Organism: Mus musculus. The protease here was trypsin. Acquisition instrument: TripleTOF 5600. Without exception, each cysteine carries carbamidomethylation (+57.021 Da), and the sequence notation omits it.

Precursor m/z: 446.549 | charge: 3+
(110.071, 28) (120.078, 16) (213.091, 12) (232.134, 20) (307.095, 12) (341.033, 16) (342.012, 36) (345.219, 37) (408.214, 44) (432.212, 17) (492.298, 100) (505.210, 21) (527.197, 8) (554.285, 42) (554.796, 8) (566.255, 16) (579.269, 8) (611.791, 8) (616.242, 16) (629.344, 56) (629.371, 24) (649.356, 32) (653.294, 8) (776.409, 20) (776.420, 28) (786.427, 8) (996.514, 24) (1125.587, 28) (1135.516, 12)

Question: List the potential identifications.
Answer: DPEGYFHFIGR (high)

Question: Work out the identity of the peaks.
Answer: y(3) 345.219 | y(4) 492.298 | y(5) 629.344 | y(6) 776.420 | y(8) 996.514 | b(2) 213.091 | Imm-H 110.071 | Imm-F 120.078